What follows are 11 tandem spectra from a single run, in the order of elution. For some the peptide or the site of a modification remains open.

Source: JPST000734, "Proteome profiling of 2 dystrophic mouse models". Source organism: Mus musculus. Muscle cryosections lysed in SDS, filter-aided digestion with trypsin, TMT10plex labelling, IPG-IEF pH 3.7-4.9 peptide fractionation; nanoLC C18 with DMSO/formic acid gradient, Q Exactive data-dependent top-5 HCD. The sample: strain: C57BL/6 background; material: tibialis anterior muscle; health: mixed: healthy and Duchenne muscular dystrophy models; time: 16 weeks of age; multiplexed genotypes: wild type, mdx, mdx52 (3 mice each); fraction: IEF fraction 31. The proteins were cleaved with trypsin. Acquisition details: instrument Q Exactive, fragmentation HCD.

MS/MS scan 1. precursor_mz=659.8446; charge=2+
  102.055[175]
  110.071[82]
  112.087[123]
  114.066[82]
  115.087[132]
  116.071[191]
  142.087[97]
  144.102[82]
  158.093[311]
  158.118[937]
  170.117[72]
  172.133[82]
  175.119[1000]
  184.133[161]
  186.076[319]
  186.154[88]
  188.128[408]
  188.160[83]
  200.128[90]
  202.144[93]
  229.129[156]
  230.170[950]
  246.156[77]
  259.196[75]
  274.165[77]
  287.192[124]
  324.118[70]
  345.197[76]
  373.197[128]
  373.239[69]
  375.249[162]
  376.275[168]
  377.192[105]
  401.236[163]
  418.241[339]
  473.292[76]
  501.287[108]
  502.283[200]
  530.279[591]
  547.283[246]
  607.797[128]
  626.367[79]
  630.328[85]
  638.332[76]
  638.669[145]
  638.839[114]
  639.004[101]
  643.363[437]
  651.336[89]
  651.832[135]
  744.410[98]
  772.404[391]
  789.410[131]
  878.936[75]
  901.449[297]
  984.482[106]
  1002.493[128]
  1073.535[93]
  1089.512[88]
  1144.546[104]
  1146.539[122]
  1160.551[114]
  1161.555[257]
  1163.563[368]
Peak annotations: 102.055 = imm(E), 112.087 = imm(R-NH3), 158.093 = y_1-NH3, 175.119 = y_1, 229.129 = y_2-NH3, 230.170 = cleaved tag, 246.156 = y_2, 259.196 = a_1, 287.192 = b_1, 373.239 = a_2, 401.236 = b_2, 418.241 = y_4, 502.283 = a_3, 530.279 = b_3, 547.283 = y_5, 643.363 = b_4, 651.336 = p-NH3²⁺, 651.832 = p-NH3²⁺ 13C, 744.410 = a_5, 772.404 = b_5, 789.410 = y_7, 901.449 = b_6, 984.482 = b_7-H2O, 1002.493 = b_7, 1073.535 = b_8
Putative peptide: (+229.16)-GNELEETAAR (99%)
Molecular formula: C51[13C]4H92N15[15N]O21
Error: +1.4 ppm
Bonds covered: 9 of 9

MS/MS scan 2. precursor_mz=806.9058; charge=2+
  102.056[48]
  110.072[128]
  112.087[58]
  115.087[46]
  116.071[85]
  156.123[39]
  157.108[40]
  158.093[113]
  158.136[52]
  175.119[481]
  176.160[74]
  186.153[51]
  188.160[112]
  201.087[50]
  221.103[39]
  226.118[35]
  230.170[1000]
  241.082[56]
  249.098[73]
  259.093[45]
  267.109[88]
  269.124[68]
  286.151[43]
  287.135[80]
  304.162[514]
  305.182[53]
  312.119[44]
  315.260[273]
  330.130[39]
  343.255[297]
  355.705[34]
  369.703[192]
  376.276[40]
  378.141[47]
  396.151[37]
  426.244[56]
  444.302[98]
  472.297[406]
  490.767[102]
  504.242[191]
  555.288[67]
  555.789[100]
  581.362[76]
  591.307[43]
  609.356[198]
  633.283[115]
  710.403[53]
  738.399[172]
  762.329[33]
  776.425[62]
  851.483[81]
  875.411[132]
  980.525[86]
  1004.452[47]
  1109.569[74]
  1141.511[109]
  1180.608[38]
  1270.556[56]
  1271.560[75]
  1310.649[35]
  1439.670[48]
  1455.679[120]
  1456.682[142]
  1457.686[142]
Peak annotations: 102.056 = imm(E), 110.072 = imm(H), 112.087 = imm(R-NH3), 157.108 = y_1-H2O, 158.093 = y_1-NH3, 175.119 = y_1, 201.087 = int. EA, 230.170 = cleaved tag, 241.082 = int. EE-H2O, 259.093 = int. EE, 267.109 = int. Q(+0.98)H, 286.151 = y_2-H2O, 287.135 = y_2-NH3, 304.162 = y_2, 312.119 = int. EEA-H2O, 315.260 = a_1, 330.130 = int. EEA, 343.255 = b_1, 378.141 = int. Q(+0.98)HE-H2O, 396.151 = int. Q(+0.98)HE, 426.244 = b_5²⁺, 444.302 = a_2, 472.297 = b_2, 490.767 = b_6²⁺, 504.242 = y_4, 555.288 = b_7²⁺, 581.362 = a_3, 609.356 = b_3, 633.283 = y_5, 710.403 = a_4, 738.399 = b_4, 762.329 = y_6, 851.483 = b_5, 875.411 = y_7, 980.525 = b_6, 1004.452 = y_8, 1109.569 = b_7, 1141.511 = y_9, 1180.608 = b_8, 1270.556 = y_10, 1271.560 = y_10 13C
Putative peptide: (+229.16)-IQ(+0.98)HELEEAEER (50%); (+229.16)-LQ(+0.98)HELEEAEER (50%)
I/L variants: identical fragment masses.

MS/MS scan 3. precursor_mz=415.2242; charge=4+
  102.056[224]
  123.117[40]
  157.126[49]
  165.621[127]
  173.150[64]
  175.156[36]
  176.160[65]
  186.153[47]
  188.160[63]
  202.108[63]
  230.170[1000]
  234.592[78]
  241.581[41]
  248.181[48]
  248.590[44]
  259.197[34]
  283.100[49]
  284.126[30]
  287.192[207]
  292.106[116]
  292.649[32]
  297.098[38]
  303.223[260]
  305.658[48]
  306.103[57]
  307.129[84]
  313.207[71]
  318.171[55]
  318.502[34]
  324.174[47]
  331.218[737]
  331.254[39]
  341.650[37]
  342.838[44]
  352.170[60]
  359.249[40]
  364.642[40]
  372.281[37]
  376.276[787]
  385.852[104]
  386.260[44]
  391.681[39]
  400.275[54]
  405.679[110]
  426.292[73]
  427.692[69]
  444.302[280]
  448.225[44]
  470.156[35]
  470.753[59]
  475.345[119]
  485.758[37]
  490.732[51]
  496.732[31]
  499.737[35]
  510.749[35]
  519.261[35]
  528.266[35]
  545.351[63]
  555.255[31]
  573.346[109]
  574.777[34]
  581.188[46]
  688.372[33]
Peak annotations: 102.056 = imm(E), 230.170 = cleaved tag, 303.223 = a_1, 331.218 = b_1, 359.249 = y_1-NH3, 376.276 = y_1, 426.292 = b_2-H2O, 444.302 = b_2, 475.345 = y_2, 485.758 = y_6²⁺, 545.351 = a_3, 573.346 = b_3, 688.372 = b_4
Putative peptide: (+229.16)-TLEDQLSEVK(+229.16) with a calcium ion in place of two protons (+37.947 Da); the site is not settled (90%)

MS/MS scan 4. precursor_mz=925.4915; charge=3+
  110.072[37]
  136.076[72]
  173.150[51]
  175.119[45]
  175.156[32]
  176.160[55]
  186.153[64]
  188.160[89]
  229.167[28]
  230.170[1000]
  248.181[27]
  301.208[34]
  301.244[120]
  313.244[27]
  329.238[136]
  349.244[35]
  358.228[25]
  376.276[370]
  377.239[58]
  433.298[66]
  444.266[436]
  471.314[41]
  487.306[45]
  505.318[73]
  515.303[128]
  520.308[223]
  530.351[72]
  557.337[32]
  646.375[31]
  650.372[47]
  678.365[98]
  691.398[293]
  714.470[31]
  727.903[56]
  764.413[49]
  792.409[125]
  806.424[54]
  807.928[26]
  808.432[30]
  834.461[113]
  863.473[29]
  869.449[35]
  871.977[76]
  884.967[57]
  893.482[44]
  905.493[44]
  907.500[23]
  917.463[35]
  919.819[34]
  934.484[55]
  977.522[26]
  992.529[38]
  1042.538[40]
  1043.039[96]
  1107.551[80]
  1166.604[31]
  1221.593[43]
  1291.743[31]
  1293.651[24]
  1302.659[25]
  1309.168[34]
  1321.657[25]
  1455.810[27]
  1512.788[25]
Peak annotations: 136.076 = imm(Y), 230.170 = cleaved tag, 301.244 = a_1, 329.238 = b_1, 376.276 = y_1, 444.266 = b_2, 487.306 = a_3, 505.318 = y_2, 515.303 = b_3, 646.375 = y_6²⁺, 650.372 = a_4, 678.365 = b_4, 691.398 = y_3, 727.903 = y_7²⁺, 764.413 = a_5, 792.409 = b_5, 806.424 = y_4, 834.461 = y_9²⁺, 905.493 = b_6, 917.463 = y_5-NH3, 919.819 = p-NH3³⁺, 934.484 = y_5, 992.529 = b_7, 1042.538 = b_14²⁺, 1043.039 = b_14²⁺ 13C, 1107.551 = b_8, 1221.593 = b_9, 1291.743 = y_6, 1302.659 = b_10-H2O
Putative peptide: (+229.16)-VN(+0.98)AYNLSDNVYK(+229.16)QDWEK(+229.16) (99%)
Molecular formula: C117[13C]12H195N26[15N]3O38
Error: -0.2 ppm
Bonds covered: 16 of 16

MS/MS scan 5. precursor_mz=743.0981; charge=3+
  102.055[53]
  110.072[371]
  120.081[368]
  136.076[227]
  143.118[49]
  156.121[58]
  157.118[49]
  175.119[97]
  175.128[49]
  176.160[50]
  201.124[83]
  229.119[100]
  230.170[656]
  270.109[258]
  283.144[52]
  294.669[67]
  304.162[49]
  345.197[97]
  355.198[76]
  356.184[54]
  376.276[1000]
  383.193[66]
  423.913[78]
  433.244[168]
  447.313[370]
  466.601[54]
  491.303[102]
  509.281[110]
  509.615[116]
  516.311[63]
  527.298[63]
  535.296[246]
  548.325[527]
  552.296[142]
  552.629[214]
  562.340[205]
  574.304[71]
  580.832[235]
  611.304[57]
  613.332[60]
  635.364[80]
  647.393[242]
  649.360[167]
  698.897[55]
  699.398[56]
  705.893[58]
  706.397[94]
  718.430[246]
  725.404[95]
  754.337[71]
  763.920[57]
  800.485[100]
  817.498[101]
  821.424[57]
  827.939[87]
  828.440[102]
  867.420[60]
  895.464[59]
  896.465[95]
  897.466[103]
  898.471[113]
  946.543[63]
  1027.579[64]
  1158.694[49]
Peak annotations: no assignments
Putative peptide: no confident match

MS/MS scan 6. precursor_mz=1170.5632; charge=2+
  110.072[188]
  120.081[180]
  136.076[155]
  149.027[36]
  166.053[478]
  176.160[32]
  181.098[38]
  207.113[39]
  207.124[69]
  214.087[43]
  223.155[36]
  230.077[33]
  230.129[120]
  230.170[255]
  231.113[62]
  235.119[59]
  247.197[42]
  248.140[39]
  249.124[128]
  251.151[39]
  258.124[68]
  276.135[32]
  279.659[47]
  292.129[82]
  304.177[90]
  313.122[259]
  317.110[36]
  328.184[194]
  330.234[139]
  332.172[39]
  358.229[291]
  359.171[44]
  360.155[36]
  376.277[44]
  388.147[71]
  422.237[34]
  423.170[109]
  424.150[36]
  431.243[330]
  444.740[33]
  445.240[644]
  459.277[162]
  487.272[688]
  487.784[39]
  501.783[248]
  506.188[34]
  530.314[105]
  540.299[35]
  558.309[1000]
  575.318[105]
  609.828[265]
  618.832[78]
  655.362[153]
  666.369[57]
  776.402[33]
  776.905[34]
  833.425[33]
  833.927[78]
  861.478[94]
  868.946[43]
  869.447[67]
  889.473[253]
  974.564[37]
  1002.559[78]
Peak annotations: 110.072 = imm(H), 120.081 = imm(F), 136.076 = imm(Y), 166.053 = y_1, 207.124 = int. PH-CO, 223.155 = int. HI-CO, 230.077 = int. DN, 230.170 = cleaved tag, 235.119 = int. PH, 248.140 = int. QF-CO, 249.124 = y_2-CH4SO, 251.151 = int. HI, 276.135 = int. QF, 292.129 = int. YQ, 313.122 = y_2, 317.110 = int. SDN, 330.234 = a_1, 332.172 = int. PPH, 358.229 = b_1, 388.147 = int. SDNA, 423.170 = y_3-H2O, 424.150 = y_3-NH3, 459.277 = a_2, 487.272 = b_2, 530.314 = a_3, 540.299 = b_3-H2O, 558.309 = b_3, 609.828 = b_9-H2O²⁺, 618.832 = b_9²⁺, 655.362 = b_4, 666.369 = b_10-H2O²⁺, 776.402 = b_12²⁺, 776.905 = b_12²⁺ 13C, 833.425 = b_13²⁺, 861.478 = a_6, 868.946 = b_14²⁺, 869.447 = b_14²⁺ 13C, 889.473 = b_6, 974.564 = a_7, 1002.559 = b_7
Putative peptide: (+229.16)-QEAPPHIFSISDNAYQFM(+15.99) (99%)
Molecular formula: C103[13C]4H155N24[15N]O32S
Error: +1.0 ppm
Bonds covered: 12 of 17

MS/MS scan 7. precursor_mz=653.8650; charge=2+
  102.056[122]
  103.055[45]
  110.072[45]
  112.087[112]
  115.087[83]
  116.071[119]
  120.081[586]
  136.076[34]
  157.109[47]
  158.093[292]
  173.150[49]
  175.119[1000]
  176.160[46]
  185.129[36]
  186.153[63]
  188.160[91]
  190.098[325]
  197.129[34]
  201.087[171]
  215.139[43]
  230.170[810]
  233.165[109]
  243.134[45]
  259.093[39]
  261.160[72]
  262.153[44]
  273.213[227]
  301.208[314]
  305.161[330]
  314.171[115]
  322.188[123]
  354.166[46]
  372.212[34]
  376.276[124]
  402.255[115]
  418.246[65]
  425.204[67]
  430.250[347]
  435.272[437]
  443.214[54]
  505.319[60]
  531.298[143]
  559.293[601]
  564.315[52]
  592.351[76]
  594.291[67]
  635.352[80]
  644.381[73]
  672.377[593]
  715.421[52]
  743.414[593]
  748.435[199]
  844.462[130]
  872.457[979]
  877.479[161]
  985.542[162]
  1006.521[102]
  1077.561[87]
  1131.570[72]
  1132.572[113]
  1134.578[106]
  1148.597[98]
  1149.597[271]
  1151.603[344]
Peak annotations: 102.056 = imm(E), 112.087 = imm(R-NH3), 120.081 = imm(F), 157.109 = y_1-H2O, 158.093 = y_1-NH3, 175.119 = y_1, 185.129 = int. LA, 201.087 = int. AE, 215.139 = int. EL-CO, 230.170 = cleaved tag, 233.165 = int. IF-CO, 243.134 = int. EL, 259.093 = int. EE, 261.160 = int. IF, 273.213 = a_1, 301.208 = b_1, 305.161 = y_2-NH3, 314.171 = int. ELA, 322.188 = y_2, 402.255 = a_2, 418.246 = y_3-NH3, 430.250 = b_2, 435.272 = y_3, 443.214 = int. EELA, 531.298 = a_3, 559.293 = b_3, 564.315 = y_4, 635.352 = y_5, 644.381 = a_4, 672.377 = b_4, 715.421 = a_5, 743.414 = b_5, 748.435 = y_6, 844.462 = a_6, 872.457 = b_6, 877.479 = y_7, 985.542 = b_7, 1006.521 = y_8
Putative peptide: (+229.16)-AEELAEIFR (99%)
Molecular formula: C56[13C]4H96N13[15N]O18
Error: +1.8 ppm
Bonds covered: 8 of 8

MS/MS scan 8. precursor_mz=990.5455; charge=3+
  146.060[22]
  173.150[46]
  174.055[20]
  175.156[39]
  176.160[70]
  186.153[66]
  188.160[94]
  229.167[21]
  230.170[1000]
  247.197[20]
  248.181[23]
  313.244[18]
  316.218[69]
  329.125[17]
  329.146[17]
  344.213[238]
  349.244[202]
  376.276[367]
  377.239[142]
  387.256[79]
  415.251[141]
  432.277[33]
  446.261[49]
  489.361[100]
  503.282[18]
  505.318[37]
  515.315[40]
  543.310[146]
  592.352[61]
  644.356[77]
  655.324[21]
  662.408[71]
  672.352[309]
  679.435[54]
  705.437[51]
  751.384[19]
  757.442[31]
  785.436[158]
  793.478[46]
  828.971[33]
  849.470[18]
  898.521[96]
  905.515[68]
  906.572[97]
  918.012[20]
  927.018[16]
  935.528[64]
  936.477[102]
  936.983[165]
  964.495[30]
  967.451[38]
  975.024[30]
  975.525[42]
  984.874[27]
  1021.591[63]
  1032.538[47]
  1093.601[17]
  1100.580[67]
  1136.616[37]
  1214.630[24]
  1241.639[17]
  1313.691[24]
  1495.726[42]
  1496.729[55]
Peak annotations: 230.170 = cleaved tag, 316.218 = a_1, 329.146 = int. AQE, 344.213 = b_1, 376.276 = y_1, 387.256 = a_2, 415.251 = b_2, 489.361 = y_2, 515.315 = a_3, 543.310 = b_3, 644.356 = a_4, 655.324 = b_4-NH3, 662.408 = y_3-NH3, 672.352 = b_4, 679.435 = y_3, 751.384 = int. YK(+229.16)DD, 757.442 = a_5, 785.436 = b_5, 793.478 = y_4, 828.971 = y_9²⁺, 898.521 = b_6, 927.018 = y_11-NH3²⁺, 935.528 = y_11²⁺, 975.024 = b_13²⁺, 975.525 = b_13²⁺ 13C, 984.874 = p-NH3³⁺, 1021.591 = y_6, 1032.538 = b_14²⁺, 1100.580 = b_8, 1136.616 = y_7, 1214.630 = b_9, 1313.691 = b_10
Putative peptide: (+229.16)-NAQEILSDNVYK(+229.16)DDLNW(+3.99)LK(+229.16) (90%)
Molecular formula: C124[13C]12H216N29[15N]3O41
Error: +1.1 ppm
Bonds covered: 16 of 18

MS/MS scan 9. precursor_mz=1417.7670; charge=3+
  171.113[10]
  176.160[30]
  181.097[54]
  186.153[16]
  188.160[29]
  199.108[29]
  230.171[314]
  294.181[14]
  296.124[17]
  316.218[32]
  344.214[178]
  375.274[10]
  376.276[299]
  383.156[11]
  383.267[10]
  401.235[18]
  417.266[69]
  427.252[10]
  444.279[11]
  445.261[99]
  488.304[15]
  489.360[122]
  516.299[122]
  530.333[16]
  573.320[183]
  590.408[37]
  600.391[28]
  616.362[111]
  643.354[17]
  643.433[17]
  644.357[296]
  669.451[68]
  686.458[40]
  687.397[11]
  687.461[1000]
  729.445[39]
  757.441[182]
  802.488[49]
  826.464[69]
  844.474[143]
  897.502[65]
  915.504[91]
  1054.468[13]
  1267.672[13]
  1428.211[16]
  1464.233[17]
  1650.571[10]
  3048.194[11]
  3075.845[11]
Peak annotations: 171.113 = int. PT-CO, 181.097 = int. PT-H2O, 199.108 = int. PT, 230.171 = cleaved tag, 316.218 = a_1, 344.214 = b_1, 376.276 = y_1, 417.266 = a_2, 427.252 = b_2-H2O, 445.261 = b_2, 488.304 = a_3, 489.360 = y_2, 516.299 = b_3, 573.320 = b_4, 590.408 = y_3, 616.362 = a_5, 644.357 = b_5, 669.451 = y_4-H2O, 687.461 = y_4, 729.445 = a_6, 757.441 = b_6, 802.488 = y_5, 826.464 = b_7-H2O, 844.474 = b_7, 897.502 = b_8-H2O, 915.504 = b_8
Putative peptide: (+229.16)-NTAGAISAPSESTGTIIC(+57.02)K(+229.16)DEYEAPTIVLDPTIK(+229.16) via the M+1 peak (90%)
Molecular formula: C178[13C]12H312N41[15N]3O62S
Bonds covered: 13 of 33

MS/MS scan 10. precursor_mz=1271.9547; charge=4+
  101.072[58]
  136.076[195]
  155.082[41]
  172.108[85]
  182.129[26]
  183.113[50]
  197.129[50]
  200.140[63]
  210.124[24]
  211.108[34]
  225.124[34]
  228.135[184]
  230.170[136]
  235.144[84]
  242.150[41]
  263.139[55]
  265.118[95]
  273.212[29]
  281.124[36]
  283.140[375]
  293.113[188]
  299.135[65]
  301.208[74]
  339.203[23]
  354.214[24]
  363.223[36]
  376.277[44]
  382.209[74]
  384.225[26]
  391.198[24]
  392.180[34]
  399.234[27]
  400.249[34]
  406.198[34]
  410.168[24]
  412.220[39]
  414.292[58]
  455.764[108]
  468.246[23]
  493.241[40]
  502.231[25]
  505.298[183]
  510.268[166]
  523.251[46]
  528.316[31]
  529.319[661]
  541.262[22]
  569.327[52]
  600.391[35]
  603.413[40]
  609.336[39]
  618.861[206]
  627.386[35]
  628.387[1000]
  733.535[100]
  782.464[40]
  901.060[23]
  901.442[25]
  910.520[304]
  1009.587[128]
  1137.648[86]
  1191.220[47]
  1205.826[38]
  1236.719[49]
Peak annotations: 101.072 = imm(Q), 136.076 = imm(Y), 155.082 = int. PG, 197.129 = int. VP, 200.140 = int. QV-CO, 228.135 = int. QV, 230.170 = cleaved tag, 235.144 = int. VY-CO, 242.150 = int. LQ, 263.139 = int. VY, 265.118 = int. YE-CO, 273.212 = a_1, 281.124 = int. PSN-H2O, 283.140 = int. PGQ, 293.113 = int. YE, 299.135 = int. PSN, 301.208 = b_1, 339.203 = int. LQP, 376.277 = y_1, 382.209 = int. VPGQ, 391.198 = int. QVY, 392.180 = int. VYE, 406.198 = int. YEL, 412.220 = int. PSNL, 414.292 = b_2, 468.246 = int. ELQP, 510.268 = int. PGQVQ, 529.319 = b_3, 541.262 = int. PSNLE, 600.391 = a_4, 603.413 = y_4²⁺, 609.336 = int. PGQVQV, 628.387 = b_4, 733.535 = y_2, 782.464 = b_6, 910.520 = b_7, 1009.587 = b_8, 1137.648 = b_9, 1205.826 = y_4, 1236.719 = b_10
Putative peptide: (+229.16)-AIDVPGQVQVYELQPSNLEAEQPLQEIM(+15.99)GAVVADK(+229.16)DK(+229.16)K(+229.16) via the M+2 peak (65%); (+229.16)-AIDVPGQVQVYELQP(+15.99)SNLEAEQPLQEIMGAVVADK(+229.16)DK(+229.16)K(+229.16) via the M+2 peak (10%); (+229.16)-AIDVPGQVQVYELQPSNLEAEQP(+15.99)LQEIMGAVVADK(+229.16)DK(+229.16)K(+229.16) via the M+2 peak (10%)
Positional isomers that this scan does not fully resolve.

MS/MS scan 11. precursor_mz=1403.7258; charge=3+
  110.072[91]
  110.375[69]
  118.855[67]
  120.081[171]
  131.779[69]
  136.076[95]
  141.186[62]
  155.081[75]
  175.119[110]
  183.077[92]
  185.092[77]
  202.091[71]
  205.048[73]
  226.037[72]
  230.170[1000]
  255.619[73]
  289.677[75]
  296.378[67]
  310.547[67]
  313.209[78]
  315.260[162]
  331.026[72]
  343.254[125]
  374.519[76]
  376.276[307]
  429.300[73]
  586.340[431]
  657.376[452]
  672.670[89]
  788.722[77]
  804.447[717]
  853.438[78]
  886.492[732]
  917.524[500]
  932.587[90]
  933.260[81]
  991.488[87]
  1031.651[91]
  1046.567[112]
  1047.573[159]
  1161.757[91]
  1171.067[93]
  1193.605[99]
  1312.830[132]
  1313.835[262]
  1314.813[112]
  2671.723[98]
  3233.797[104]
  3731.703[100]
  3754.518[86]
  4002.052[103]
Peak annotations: 120.081 = imm(F), 136.076 = imm(Y), 175.119 = y_1, 230.170 = cleaved tag, 315.260 = a_1, 343.254 = b_1, 429.300 = a_2, 586.340 = b_3, 657.376 = b_4, 804.447 = b_5, 917.524 = b_6, 932.587 = y_6, 1031.651 = y_7, 1046.567 = b_7, 1047.573 = b_7 13C, 1193.605 = b_8, 1312.830 = y_10, 1313.835 = y_10 13C
Putative peptide: (+229.16)-INEAFIEM(+15.99)ATTEDAQ(+0.98)AAVDYYTTTPALVFGK(+229.16)PVR via the M+1 peak (50%); (+229.16)-INEAFIEM(+15.99)ATTEDAQAAVDYYTTTPALVFGK(+229.16)PVR via the M+2 peak (40%)
Deamidation and a 13C precursor both add about 1 Da.